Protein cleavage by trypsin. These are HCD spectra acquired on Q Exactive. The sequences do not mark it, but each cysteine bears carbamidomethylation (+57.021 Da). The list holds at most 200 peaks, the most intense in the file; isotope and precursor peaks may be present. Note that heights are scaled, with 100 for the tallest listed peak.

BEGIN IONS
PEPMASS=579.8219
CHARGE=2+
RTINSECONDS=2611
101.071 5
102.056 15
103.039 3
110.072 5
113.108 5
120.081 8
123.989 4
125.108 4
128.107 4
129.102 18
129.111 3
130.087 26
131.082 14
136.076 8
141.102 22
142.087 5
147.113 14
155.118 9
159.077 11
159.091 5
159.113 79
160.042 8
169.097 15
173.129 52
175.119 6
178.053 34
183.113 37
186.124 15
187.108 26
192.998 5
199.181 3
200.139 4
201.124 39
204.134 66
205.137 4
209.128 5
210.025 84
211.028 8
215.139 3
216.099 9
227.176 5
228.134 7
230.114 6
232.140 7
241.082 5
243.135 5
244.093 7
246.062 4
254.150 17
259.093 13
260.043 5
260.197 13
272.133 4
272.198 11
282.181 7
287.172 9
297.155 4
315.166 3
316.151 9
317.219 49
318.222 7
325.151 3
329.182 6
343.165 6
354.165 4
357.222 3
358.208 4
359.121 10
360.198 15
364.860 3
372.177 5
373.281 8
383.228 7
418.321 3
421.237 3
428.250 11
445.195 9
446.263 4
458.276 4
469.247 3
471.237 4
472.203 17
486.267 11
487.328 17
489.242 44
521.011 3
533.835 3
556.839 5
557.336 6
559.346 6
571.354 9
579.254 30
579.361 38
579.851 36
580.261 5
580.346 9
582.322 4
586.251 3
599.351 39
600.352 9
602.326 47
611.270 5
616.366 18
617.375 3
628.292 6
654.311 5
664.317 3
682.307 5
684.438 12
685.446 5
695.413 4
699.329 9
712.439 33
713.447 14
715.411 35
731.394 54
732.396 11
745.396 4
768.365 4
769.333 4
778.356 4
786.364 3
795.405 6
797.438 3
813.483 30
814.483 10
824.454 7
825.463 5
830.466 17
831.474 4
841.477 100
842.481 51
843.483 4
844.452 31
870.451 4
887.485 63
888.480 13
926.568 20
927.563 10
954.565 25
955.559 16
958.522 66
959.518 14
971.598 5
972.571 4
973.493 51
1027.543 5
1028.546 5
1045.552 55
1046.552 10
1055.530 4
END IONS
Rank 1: LSAGVDENLLK
Confidence: high, 99%
Runners-up: n/a
PTMs: none
Elemental formula: C50H87N13O18
Calculated mass: 1157.6292 Da
Mass error: +0.0 ppm
Intensity explained: 30%
Bonds covered: 10 of 10
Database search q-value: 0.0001
Ion assignments: {"102.056": "imm(E)", "129.102": "y_1-H2O", "130.087": "y_1-NH3", "147.113": "y_1", "173.129": "a_2", "183.113": "b_2-H2O", "201.124": "b_2", "216.099": "internal SAG", "228.134": "internal AGV", "254.150": "b_3-H2O", "260.197": "y_2", "315.166": "internal SAGV", "329.182": "b_4", "359.121": "internal DEN", "373.281": "y_3", "428.250": "b_5", "472.203": "internal DENL", "487.328": "y_4", "616.366": "y_5", "617.375": "y_5 M+1", "654.311": "b_7-H2O", "731.394": "y_6", "732.396": "y_6 M+1", "769.333": "b_8-NH3", "786.364": "b_8", "830.466": "y_7", "831.474": "y_7 M+1", "870.451": "y_8-NH3", "887.485": "y_8", "958.522": "y_9", "959.518": "y_9 M+1", "1027.543": "y_10-H2O", "1028.546": "y_10-H2O M+1", "1045.552": "y_10", "1046.552": "y_10 M+1"}
Probable co-eluting peptide: SVEELIEQGR, 2+, precursor 580.30. Ions: y_1 175.119, b_2 187.108, y_2 232.140, b_3 316.151, y_3 360.198, b_4 445.195, y_4 489.242, y_5 602.326, y_6 715.411, y_7 844.452, y_8 973.493